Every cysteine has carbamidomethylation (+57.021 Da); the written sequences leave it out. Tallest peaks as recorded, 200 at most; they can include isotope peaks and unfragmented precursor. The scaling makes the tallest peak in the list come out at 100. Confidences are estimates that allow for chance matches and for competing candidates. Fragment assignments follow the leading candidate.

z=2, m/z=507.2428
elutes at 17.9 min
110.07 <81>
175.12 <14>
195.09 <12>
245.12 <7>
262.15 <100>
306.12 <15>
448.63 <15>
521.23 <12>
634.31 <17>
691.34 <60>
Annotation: 175.12 (y1), 262.15 (y2), 521.23 (y5), 634.31 (y6), 691.34 (y7), 245.12 (y2-NH3), 306.12 (b3-NH3), 195.09 (internal HG), 110.07 (imm H)
Putative peptide: ANHGLSGDSR, confident, 99%
PTMs: none | Formula: C39H64N16O16 | Calculated monoisotopic mass: 1012.4686 Da | Intensity explained: 96% | Backbone bonds with an ion: 5 of 9 | Neutral mass: 1012.471 Da | Order not shown by the fragments: A1-H3, S6-D8

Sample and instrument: Origin (species): Synechococcus elongatus PCC 7942 = FACHB-805. Sample details: strain: PCC 7942; material: isolated thylakoid membranes; genotype: wild type; medium: BG11; treatment: growth light (40 µmol photons m-2 s-1); time: 14 days. The peptides result from digestion with trypsin. Run on Q Exactive.